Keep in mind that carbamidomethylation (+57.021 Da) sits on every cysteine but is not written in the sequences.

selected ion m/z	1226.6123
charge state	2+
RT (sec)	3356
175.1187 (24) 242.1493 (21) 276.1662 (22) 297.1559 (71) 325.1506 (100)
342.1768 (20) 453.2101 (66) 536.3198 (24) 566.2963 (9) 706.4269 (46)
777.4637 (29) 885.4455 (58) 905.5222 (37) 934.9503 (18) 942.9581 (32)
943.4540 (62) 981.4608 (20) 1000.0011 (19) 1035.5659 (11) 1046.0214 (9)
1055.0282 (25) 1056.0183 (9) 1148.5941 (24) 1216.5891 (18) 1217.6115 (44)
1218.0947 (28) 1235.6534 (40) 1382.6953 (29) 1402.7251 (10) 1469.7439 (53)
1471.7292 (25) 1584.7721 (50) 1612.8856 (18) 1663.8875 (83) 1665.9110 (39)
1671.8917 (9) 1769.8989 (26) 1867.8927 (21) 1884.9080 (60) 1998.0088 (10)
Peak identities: y1 175.1187, y2 276.1662, y4 536.3198, y6 706.4269, y7 777.4637, y8 905.5222, y10 1148.5941, y11 1235.6534, y12 1382.6953, y13 1469.7439, y14 1584.7721, y16 1769.8989, y16^2+ 885.4455, y19^2+ 1056.0183, b4 342.1768, b12 1217.6115, b4-NH3 325.1506, b5-NH3 453.2101, precursor-NH3^2+ 1218.0947, int IQ 242.1493
Leading candidate: GNGIQVNGKDSFSNEQAGLFITR [high, 99%]
Mods: none | Formula: C105H166N32O36 | Theoretical neutral mass: 2451.2142 Da | Cleavages seen: 13 of 22 | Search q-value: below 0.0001

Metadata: The digest was prepared with trypsin. These are HCD spectra acquired on Q Exactive HF.